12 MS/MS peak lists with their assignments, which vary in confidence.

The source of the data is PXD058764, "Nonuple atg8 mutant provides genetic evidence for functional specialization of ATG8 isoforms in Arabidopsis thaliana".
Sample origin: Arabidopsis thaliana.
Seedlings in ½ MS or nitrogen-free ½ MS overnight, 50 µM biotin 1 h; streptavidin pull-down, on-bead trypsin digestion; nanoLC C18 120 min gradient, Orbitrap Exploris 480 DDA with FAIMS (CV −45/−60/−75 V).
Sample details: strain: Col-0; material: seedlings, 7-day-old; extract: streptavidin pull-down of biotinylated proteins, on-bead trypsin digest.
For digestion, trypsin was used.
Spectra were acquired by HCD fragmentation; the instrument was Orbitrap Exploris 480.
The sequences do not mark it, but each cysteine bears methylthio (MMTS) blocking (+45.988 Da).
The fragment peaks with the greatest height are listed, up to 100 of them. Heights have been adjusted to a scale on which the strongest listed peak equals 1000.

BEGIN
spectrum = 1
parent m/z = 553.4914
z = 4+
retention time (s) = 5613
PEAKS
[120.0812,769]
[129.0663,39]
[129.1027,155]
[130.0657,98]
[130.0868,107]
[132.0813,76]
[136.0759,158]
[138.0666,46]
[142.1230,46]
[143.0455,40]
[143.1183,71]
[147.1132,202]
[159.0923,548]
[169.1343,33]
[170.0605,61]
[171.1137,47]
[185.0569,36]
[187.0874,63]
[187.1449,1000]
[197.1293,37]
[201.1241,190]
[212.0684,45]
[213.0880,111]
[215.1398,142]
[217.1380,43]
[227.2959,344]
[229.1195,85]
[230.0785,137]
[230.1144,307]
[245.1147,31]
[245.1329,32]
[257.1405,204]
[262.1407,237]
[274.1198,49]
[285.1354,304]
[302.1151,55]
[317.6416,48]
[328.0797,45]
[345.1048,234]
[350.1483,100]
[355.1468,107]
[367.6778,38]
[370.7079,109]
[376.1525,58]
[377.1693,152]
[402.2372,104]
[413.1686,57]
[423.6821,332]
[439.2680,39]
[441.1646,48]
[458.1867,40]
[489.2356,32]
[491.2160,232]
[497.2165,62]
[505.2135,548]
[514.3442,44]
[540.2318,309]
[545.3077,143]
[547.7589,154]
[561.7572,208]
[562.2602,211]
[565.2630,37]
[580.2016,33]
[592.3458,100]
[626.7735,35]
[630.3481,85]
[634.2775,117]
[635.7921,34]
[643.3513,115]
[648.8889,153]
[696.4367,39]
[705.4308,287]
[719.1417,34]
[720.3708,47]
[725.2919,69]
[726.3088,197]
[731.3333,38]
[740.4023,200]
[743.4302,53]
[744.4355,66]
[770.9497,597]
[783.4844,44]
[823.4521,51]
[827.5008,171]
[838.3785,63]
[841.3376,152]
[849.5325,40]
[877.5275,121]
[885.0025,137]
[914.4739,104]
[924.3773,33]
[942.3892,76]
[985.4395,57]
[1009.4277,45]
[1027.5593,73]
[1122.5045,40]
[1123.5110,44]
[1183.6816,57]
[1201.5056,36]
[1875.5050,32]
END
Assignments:
m/z 147.1132: y1 +K
m/z 262.1407: y2 +D
m/z 377.1693: y3 +D
m/z 540.2318: y4 +Y
m/z 726.3088: y5 +W
m/z 841.3376: y6 +D
m/z 942.3892: y7 +T
m/z 285.1354: b2 +HF
m/z 497.2165: b4 +PD
m/z 634.2775: b5 +H
m/z 317.6416: b5 2+
m/z 731.3333: b6 +P
m/z 423.6821: b7 2+ +D
m/z 1009.4277: b8 +Y
m/z 505.2135: b8 2+
m/z 1122.5045: b9 +L
m/z 561.7572: b9 2+
m/z 129.1027: y1-H2O
m/z 130.0868: y1-NH3
m/z 245.1147: y2-NH3
m/z 355.1468: y5-NH3 2+
m/z 924.3773: y7-H2O
m/z 257.1405: a2
m/z 350.1483: internal-PDH
m/z 376.1525: internal-PDY
m/z 489.2356: internal-PDYL
m/z 725.2919: internal-PDHPDY
m/z 120.0812: imm F
m/z 136.0759: imm Y
m/z 159.0923: imm W
m/z 562.2602: b9 2+ M+1
m/z 1123.5110: b9 M+1
Best match: HFPDHPDYLFTDWYDDK, probability 99%
Mods: none | Bonds covered: 14 of 16 | Precursor neutral mass: 2209.936 Da

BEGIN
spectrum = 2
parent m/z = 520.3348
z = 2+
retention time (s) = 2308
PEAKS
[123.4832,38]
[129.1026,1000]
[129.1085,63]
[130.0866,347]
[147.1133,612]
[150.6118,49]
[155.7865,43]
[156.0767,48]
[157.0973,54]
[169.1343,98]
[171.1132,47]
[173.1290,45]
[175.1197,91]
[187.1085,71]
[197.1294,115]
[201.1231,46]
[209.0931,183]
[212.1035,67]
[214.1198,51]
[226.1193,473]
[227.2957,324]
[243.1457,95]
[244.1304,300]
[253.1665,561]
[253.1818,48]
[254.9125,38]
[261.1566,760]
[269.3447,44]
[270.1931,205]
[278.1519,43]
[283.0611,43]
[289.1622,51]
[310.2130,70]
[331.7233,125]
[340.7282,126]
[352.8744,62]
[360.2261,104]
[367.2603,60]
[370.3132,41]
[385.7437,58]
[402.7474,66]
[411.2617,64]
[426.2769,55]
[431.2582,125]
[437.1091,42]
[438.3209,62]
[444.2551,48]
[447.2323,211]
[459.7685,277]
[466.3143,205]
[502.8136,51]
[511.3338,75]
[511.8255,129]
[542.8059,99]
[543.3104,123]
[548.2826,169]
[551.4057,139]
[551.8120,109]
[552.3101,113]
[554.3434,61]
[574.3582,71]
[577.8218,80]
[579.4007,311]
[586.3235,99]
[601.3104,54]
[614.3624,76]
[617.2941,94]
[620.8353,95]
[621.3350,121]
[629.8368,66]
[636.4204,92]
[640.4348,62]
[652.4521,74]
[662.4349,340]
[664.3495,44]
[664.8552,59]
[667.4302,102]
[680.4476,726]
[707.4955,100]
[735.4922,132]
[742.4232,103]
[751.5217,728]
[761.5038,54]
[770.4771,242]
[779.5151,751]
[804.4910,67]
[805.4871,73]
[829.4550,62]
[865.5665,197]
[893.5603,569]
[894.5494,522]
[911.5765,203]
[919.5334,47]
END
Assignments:
m/z 147.1133: y1 +K
m/z 261.1566: y2 +N
m/z 360.2261: y3 +V
m/z 574.3582: y5 +LT
m/z 770.4771: y7 +PV
m/z 385.7437: y7 2+
m/z 270.1931: b2 +IR
m/z 466.3143: b4 +PV
m/z 579.4007: b5 +L
m/z 680.4476: b6 +T
m/z 340.7282: b6 2+
m/z 779.5151: b7 +V
m/z 893.5603: b8 +N
m/z 129.1026: y1-H2O
m/z 130.0866: y1-NH3
m/z 243.1457: y2-H2O
m/z 244.1304: y2-NH3
m/z 253.1665: b2-NH3
m/z 662.4349: b6-H2O
m/z 331.7233: b6-H2O 2+
m/z 761.5038: b7-H2O
m/z 438.3209: a4
m/z 551.4057: a5
m/z 652.4521: a6
m/z 751.5217: a7
m/z 865.5665: a8
m/z 511.3338: precursor-H2O 2+
m/z 511.8255: precursor-NH3 2+
m/z 169.1343: internal-PV-CO
m/z 173.1290: internal-TV-CO
m/z 197.1294: internal-PV
m/z 201.1231: internal-TV
m/z 214.1198: internal-VN
m/z 310.2130: internal-PVL
m/z 411.2617: internal-PVLT
Best match: IRPVLTVNK, probability 99%
Mods: none | Bonds covered: 6 of 8 | Precursor neutral mass: 1038.655 Da

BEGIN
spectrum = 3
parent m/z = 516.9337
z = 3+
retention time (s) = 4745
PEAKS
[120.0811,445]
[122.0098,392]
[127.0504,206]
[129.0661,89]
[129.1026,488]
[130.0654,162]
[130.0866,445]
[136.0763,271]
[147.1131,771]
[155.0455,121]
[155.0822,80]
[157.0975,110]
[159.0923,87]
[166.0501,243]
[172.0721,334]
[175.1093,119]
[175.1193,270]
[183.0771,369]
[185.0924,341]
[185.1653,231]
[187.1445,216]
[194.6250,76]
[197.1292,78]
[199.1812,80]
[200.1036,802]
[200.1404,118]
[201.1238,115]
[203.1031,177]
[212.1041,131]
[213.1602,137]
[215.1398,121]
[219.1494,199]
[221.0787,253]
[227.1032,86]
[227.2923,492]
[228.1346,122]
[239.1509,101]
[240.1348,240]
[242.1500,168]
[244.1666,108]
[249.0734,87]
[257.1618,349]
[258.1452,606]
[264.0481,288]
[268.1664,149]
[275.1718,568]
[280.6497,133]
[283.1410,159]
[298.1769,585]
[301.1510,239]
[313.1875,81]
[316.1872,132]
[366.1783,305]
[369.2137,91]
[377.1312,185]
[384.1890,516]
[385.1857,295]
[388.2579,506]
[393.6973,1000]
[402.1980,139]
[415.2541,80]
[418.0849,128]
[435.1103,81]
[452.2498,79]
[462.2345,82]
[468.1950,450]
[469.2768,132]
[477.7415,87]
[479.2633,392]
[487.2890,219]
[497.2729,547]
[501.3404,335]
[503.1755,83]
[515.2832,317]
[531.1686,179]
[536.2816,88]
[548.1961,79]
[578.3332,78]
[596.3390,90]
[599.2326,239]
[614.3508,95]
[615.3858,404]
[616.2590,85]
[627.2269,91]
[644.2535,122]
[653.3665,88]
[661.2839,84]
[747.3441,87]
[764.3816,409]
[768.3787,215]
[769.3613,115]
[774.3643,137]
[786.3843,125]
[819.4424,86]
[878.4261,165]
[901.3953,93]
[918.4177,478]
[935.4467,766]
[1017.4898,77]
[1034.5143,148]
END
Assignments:
m/z 147.1131: y1 +K
m/z 275.1718: y2 +Q
m/z 388.2579: y3 +I
m/z 501.3404: y4 +L
m/z 615.3858: y5 +N
m/z 764.3816: y6 +C
m/z 878.4261: y7 +N
m/z 935.4467: y8 +G
m/z 1034.5143: y9 +V
m/z 200.1036: b2 +AQ
m/z 301.1510: b3 +T
m/z 402.1980: b4 +T
m/z 515.2832: b5 +L
m/z 614.3508: b6 +V
m/z 129.1026: y1-H2O
m/z 130.0866: y1-NH3
m/z 257.1618: y2-H2O
m/z 258.1452: y2-NH3
m/z 918.4177: y8-NH3
m/z 1017.4898: y9-NH3
m/z 183.0771: b2-NH3
m/z 283.1410: b3-H2O
m/z 384.1890: b4-H2O
m/z 497.2729: b5-H2O
m/z 596.3390: b6-H2O
m/z 653.3665: b7-H2O
m/z 487.2890: a5
m/z 298.1769: internal-TTL-H2O
m/z 316.1872: internal-TTL
m/z 377.1312: internal-CNL
m/z 415.2541: internal-TTLV
m/z 435.1103: internal-GNCN
m/z 469.2768: internal-NLIQ
Best match: AQTTLVGNCNLIQK, probability 99%
Mods: only the fixed ones | Bonds covered: 12 of 13 | Precursor neutral mass: 1547.779 Da

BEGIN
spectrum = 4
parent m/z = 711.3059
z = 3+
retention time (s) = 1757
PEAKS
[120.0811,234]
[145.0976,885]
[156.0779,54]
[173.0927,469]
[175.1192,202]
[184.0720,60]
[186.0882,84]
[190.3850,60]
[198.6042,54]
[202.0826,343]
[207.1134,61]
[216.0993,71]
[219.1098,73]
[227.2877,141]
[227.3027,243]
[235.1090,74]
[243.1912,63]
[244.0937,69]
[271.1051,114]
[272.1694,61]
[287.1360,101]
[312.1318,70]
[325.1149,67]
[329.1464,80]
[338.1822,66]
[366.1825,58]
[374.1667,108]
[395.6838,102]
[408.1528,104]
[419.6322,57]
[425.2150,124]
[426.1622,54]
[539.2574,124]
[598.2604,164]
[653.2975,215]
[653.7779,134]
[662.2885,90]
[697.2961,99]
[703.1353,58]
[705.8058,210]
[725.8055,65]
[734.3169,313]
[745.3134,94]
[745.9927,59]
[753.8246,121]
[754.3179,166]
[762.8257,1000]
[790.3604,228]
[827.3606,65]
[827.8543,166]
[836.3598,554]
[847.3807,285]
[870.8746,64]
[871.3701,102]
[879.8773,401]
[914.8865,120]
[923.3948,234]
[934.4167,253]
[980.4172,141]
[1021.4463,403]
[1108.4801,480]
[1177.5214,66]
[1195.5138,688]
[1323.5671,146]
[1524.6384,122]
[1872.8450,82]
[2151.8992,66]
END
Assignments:
m/z 175.1192: y1 +R
m/z 338.1822: y2 +Y
m/z 425.2150: y3 +S
m/z 539.2574: y4 +N
m/z 653.2975: y5 +N
m/z 790.3604: y6 +H
m/z 395.6838: y6 2+
m/z 847.3807: y7 +G
m/z 934.4167: y8 +S
m/z 1021.4463: y9 +S
m/z 1108.4801: y10 +S
m/z 1195.5138: y11 +S
m/z 598.2604: y11 2+
m/z 1323.5671: y12 +Q
m/z 662.2885: y12 2+
m/z 705.8058: y13 2+ +S
m/z 734.3169: y14 2+ +G
m/z 1524.6384: y15 +G
m/z 762.8257: y15 2+
m/z 836.3598: y16 2+ +F
m/z 879.8773: y17 2+ +S
m/z 923.3948: y18 2+ +S
m/z 980.4172: y19 2+ +N
m/z 173.0927: b2 +TA
m/z 287.1360: b3 +N
m/z 374.1667: b4 +S
m/z 653.7779: y12-NH3 2+
m/z 697.2961: y13-NH3 2+
m/z 725.8055: y14-NH3 2+
m/z 753.8246: y15-H2O 2+
m/z 754.3179: y15-NH3 2+
m/z 827.3606: y16-H2O 2+
m/z 827.8543: y16-NH3 2+
m/z 870.8746: y17-H2O 2+
m/z 871.3701: y17-NH3 2+
m/z 914.8865: y18-NH3 2+
m/z 145.0976: a2
m/z 184.0720: internal-NS-H2O
m/z 186.0882: internal-AN
m/z 202.0826: internal-NS
m/z 207.1134: internal-SF-CO
m/z 216.0993: internal-SQ
m/z 235.1090: internal-SF
m/z 120.0811: imm F
Best match: TANSSFGGSQSSSSGHNNSYR, probability 99%
Mods: none | Bonds covered: 19 of 20 | Precursor neutral mass: 2130.896 Da

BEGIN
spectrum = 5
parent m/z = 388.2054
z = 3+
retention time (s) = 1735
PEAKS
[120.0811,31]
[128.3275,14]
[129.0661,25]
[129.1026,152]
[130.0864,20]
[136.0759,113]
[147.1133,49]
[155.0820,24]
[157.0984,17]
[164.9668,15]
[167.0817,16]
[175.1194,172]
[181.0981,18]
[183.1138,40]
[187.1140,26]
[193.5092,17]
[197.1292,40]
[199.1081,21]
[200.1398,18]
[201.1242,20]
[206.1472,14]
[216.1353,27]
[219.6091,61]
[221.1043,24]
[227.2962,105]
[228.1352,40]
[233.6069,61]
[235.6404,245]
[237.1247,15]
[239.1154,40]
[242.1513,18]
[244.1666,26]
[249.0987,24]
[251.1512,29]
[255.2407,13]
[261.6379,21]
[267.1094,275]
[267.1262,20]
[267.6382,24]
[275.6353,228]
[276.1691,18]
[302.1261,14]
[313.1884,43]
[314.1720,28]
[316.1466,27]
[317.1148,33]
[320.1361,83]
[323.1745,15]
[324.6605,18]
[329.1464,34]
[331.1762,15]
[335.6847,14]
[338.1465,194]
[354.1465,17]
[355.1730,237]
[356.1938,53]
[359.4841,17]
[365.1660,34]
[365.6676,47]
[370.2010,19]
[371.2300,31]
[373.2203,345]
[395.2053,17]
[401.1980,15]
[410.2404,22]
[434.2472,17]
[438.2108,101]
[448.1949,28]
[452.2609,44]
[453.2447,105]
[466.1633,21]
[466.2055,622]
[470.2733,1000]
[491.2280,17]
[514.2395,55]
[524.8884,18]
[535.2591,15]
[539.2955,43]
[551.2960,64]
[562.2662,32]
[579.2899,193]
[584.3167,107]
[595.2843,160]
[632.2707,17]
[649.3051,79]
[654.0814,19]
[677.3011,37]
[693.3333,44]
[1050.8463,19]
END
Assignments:
m/z 175.1194: y1 +R
m/z 276.1691: y2 +T
m/z 373.2203: y3 +P
m/z 187.1140: y3 2+
m/z 470.2733: y4 +P
m/z 235.6404: y4 2+
m/z 584.3167: y5 +N
m/z 267.1094: b2 +HE
m/z 338.1465: b3 +A
m/z 466.2055: b4 +Q
m/z 233.6069: b4 2+
m/z 579.2899: b5 +L
m/z 693.3333: b6 +N
m/z 356.1938: y3-NH3
m/z 452.2609: y4-H2O
m/z 453.2447: y4-NH3
m/z 249.0987: b2-H2O
m/z 320.1361: b3-H2O
m/z 448.1949: b4-H2O
m/z 562.2662: b5-NH3
m/z 239.1154: a2
m/z 438.2108: a4
m/z 551.2960: a5
m/z 181.0981: internal-PT-H2O
m/z 199.1081: internal-PT
m/z 200.1398: internal-LN-CO
m/z 228.1352: internal-LN
m/z 242.1513: internal-QL
m/z 313.1884: internal-AQL
m/z 329.1464: internal-EAQ
Best match: HEAQLNPPTR, probability 99%
Mods: none | Bonds covered: 8 of 9 | Precursor neutral mass: 1161.594 Da

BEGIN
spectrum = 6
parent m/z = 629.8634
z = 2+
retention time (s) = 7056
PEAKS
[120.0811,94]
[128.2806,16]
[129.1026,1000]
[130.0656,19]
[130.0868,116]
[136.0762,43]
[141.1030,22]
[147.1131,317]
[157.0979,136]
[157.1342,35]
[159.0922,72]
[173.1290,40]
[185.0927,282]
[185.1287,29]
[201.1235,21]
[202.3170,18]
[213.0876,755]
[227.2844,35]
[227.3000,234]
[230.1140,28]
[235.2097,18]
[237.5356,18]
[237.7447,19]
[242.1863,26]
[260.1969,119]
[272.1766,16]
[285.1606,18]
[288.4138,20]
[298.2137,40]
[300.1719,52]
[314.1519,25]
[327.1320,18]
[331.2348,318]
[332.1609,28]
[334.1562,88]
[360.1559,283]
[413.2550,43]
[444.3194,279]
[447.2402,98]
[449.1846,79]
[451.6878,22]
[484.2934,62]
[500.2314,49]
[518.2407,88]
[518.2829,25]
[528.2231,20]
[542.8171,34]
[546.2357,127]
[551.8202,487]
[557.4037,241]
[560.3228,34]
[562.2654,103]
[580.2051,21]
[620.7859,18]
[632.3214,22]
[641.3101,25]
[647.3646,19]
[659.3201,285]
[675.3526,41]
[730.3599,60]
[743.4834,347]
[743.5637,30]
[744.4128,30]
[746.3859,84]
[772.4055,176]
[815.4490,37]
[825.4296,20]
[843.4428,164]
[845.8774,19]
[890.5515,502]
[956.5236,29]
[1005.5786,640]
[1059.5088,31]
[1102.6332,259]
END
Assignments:
m/z 147.1131: y1 +K
m/z 260.1969: y2 +L
m/z 331.2348: y3 +A
m/z 444.3194: y4 +I
m/z 557.4037: y5 +L
m/z 743.4834: y6 +W
m/z 890.5515: y7 +F
m/z 1005.5786: y8 +D
m/z 1102.6332: y9 +P
m/z 551.8202: y9 2+
m/z 157.0979: b2 +GV
m/z 130.0868: y1-NH3
m/z 242.1863: y2-H2O
m/z 542.8171: y9-H2O 2+
m/z 129.1026: a2
m/z 157.1342: internal-IA-CO
m/z 185.0927: internal-PD-CO
m/z 185.1287: internal-IA
m/z 213.0876: internal-PD
m/z 272.1766: internal-WL-CO
m/z 298.2137: internal-LIA
m/z 300.1719: internal-WL
m/z 334.1562: internal-FW
m/z 360.1559: internal-PDF
m/z 413.2550: internal-WLI
m/z 447.2402: internal-FWL
m/z 449.1846: internal-DFW
m/z 484.2934: internal-WLIA
m/z 546.2357: internal-PDFW
m/z 560.3228: internal-FWLI
m/z 562.2654: internal-DFWL
m/z 659.3201: internal-PDFWL
m/z 772.4055: internal-PDFWLI
m/z 120.0811: imm F
m/z 159.0922: imm W
Best match: GVPDFWLIALK, probability 99%
Mods: none | Bonds covered: 9 of 10 | Precursor neutral mass: 1257.712 Da

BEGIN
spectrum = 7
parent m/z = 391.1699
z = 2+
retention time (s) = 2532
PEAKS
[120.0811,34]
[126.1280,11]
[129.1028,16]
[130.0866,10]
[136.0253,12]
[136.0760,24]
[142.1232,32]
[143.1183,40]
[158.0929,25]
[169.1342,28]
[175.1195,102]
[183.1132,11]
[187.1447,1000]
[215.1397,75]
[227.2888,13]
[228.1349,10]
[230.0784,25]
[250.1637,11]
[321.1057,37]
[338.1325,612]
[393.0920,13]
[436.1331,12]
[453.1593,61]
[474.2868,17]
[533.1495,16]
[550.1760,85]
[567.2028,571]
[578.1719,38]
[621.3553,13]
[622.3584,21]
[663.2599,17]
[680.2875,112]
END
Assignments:
m/z 175.1195: y1 +R
m/z 567.2028: y5
m/z 680.2875: y6 +L
m/z 215.1397: b2 +TL
m/z 158.0929: y1-NH3
m/z 550.1760: y5-NH3
m/z 663.2599: y6-NH3
m/z 187.1447: a2
m/z 393.0920: internal-GEGC
Best match: TLGEGCR, probability 75%; or other, probability 25%
Precursor neutral mass: 780.325 Da

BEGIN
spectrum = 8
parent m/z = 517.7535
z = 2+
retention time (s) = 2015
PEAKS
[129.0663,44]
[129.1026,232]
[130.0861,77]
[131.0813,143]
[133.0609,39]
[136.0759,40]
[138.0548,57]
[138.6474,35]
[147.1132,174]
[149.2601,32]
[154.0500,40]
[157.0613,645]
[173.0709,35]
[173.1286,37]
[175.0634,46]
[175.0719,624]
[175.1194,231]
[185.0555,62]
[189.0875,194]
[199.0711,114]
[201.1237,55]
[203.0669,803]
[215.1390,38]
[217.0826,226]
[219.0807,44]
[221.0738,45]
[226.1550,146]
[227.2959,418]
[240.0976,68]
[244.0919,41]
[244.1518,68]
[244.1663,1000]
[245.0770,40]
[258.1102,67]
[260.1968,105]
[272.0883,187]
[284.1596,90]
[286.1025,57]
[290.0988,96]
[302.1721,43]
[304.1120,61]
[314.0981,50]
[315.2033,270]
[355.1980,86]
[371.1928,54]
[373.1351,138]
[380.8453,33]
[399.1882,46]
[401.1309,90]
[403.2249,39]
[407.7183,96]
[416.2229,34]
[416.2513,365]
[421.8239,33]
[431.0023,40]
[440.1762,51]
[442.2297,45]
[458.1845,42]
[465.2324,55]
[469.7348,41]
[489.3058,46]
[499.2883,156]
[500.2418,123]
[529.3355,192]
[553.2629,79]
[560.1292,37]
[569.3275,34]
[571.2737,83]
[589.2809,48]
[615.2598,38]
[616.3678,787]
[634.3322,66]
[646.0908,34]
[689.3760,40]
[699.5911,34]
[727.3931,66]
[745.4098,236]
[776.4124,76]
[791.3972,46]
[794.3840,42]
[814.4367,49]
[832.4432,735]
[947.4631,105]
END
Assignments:
m/z 147.1132: y1 +K
m/z 244.1663: y2 +P
m/z 315.2033: y3 +A
m/z 416.2513: y4 +T
m/z 529.3355: y5 +I
m/z 616.3678: y6 +S
m/z 745.4098: y7 +E
m/z 832.4432: y8 +S
m/z 947.4631: y9 +D
m/z 203.0669: b2 +SD
m/z 290.0988: b3 +S
m/z 129.1026: y1-H2O
m/z 130.0861: y1-NH3
m/z 226.1550: y2-H2O
m/z 727.3931: y7-H2O
m/z 814.4367: y8-H2O
m/z 407.7183: y8-H2O 2+
m/z 465.2324: y9-H2O 2+
m/z 185.0555: b2-H2O
m/z 272.0883: b3-H2O
m/z 401.1309: b4-H2O
m/z 175.0719: a2
m/z 173.1286: internal-SI-CO
m/z 189.0875: internal-SE-CO
m/z 199.0711: internal-SE-H2O
m/z 201.1237: internal-SI
m/z 215.1390: internal-IT
m/z 217.0826: internal-SE
m/z 284.1596: internal-SIT-H2O
m/z 286.1025: internal-SES-H2O
m/z 302.1721: internal-SIT
m/z 304.1120: internal-SES
Best match: SDSESITAPK, probability 99%
Mods: none | Bonds covered: 9 of 9 | Taxon: Arabidopsis thaliana | Precursor neutral mass: 1033.492 Da

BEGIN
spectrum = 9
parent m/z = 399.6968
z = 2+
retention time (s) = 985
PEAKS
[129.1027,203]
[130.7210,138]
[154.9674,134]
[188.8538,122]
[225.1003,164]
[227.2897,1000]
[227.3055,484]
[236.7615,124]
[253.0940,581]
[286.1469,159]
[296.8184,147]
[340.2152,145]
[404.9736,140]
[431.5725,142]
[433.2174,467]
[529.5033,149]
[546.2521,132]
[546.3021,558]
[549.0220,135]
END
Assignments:
m/z 433.2174: y4
m/z 546.3021: y5 +L
m/z 253.0940: b2 +DH
m/z 225.1003: a2
Best match: DHLSGNR, probability 90%
Mods: none | Bonds covered: 2 of 6 | Precursor neutral mass: 797.379 Da

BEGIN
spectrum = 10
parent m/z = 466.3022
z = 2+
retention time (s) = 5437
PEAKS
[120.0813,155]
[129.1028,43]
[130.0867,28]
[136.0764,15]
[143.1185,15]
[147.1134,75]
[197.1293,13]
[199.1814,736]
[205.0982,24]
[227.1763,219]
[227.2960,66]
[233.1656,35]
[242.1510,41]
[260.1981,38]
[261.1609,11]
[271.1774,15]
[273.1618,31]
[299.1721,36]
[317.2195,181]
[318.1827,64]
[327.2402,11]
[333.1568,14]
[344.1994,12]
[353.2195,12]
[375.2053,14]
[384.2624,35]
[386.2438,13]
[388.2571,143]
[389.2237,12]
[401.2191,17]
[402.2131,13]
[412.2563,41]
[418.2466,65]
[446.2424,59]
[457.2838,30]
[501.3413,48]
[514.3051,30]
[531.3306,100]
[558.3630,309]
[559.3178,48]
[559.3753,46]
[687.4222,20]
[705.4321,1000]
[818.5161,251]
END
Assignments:
m/z 147.1134: y1 +K
m/z 260.1981: y2 +L
m/z 317.2195: y3 +G
m/z 388.2571: y4 +A
m/z 501.3413: y5 +L
m/z 558.3630: y6 +G
m/z 705.4321: y7 +F
m/z 353.2195: y7 2+
m/z 818.5161: y8 +L
m/z 227.1763: b2 +IL
m/z 129.1028: y1-H2O
m/z 130.0867: y1-NH3
m/z 199.1814: a2
m/z 205.0982: internal-FG
m/z 233.1656: internal-LF-CO
m/z 242.1510: internal-GLA
m/z 261.1609: internal-LF
m/z 299.1721: internal-GLAG
m/z 318.1827: internal-LFG
m/z 120.0813: imm F
Best match: ILFGLAGLK, probability 99%
Mods: none | Bonds covered: 8 of 8 | Precursor neutral mass: 930.590 Da

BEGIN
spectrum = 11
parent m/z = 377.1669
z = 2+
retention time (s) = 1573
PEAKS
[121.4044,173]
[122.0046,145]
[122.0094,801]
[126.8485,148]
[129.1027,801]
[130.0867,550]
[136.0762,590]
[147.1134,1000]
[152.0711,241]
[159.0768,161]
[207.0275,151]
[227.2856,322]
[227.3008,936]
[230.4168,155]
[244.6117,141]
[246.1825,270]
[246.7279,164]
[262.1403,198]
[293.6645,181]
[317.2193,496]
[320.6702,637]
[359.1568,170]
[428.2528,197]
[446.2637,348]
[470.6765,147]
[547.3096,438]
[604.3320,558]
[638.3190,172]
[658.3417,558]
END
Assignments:
m/z 147.1134: y1 +K
m/z 246.1825: y2 +V
m/z 317.2193: y3 +A
m/z 446.2637: y4 +E
m/z 547.3096: y5 +T
m/z 604.3320: y6 +G
m/z 207.0275: b2 +CG
m/z 129.1027: y1-H2O
m/z 130.0867: y1-NH3
m/z 428.2528: y4-H2O
m/z 293.6645: y6-H2O 2+
m/z 122.0094: a1
m/z 159.0768: internal-GT
m/z 359.1568: internal-GTEA
Best match: CGTEAVK, probability 99%
Mods: only the fixed ones | Bonds covered: 6 of 6 | Precursor neutral mass: 752.319 Da

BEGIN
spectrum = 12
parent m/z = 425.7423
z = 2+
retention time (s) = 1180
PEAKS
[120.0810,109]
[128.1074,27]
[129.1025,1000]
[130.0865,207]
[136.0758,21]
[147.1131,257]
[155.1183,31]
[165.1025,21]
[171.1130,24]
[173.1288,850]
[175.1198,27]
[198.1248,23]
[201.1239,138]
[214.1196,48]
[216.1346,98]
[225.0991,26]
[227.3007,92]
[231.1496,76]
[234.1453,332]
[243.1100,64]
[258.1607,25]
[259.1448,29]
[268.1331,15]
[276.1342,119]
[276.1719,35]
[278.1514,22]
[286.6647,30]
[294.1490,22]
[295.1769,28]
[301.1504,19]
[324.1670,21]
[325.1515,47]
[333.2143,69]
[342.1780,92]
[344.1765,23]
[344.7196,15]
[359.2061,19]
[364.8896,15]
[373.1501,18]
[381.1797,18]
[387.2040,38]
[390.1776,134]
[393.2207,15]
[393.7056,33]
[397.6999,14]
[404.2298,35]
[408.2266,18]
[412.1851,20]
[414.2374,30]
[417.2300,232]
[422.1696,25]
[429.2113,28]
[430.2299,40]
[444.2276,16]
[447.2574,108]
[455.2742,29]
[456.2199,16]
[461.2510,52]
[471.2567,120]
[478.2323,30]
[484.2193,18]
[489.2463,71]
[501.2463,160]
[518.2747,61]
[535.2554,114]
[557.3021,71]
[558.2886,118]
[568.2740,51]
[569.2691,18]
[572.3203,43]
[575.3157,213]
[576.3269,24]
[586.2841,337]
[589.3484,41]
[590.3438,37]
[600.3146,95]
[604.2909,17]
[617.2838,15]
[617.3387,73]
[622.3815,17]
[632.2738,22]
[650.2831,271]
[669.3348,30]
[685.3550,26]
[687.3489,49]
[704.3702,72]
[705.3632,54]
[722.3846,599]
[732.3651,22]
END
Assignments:
m/z 147.1131: y1 +K
m/z 234.1453: y2 +S
m/z 333.2143: y3 +V
m/z 447.2574: y4 +N
m/z 575.3157: y5 +Q
m/z 722.3846: y6 +F
m/z 276.1719: b2 +KF
m/z 404.2298: b3 +Q
m/z 518.2747: b4 +N
m/z 617.3387: b5 +V
m/z 704.3702: b6 +S
m/z 129.1025: y1-H2O
m/z 130.0865: y1-NH3
m/z 216.1346: y2-H2O
m/z 430.2299: y4-NH3
m/z 557.3021: y5-H2O
m/z 558.2886: y5-NH3
m/z 705.3632: y6-NH3
m/z 258.1607: b2-H2O
m/z 259.1448: b2-NH3
m/z 387.2040: b3-NH3
m/z 501.2463: b4-NH3
m/z 600.3146: b5-NH3
m/z 687.3489: b6-NH3
m/z 344.1765: b6-NH3 2+
m/z 589.3484: a5
m/z 417.2300: precursor-NH3 2+
m/z 214.1196: internal-NV
m/z 243.1100: internal-QN
m/z 276.1342: internal-FQ
m/z 301.1504: internal-NVS
m/z 342.1780: internal-QNV
m/z 390.1776: internal-FQN
m/z 429.2113: internal-QNVS
m/z 489.2463: internal-FQNV
m/z 120.0810: imm F
Best match: KFQNVSK, probability 99%
Mods: none | Bonds covered: 6 of 6 | Precursor neutral mass: 849.470 Da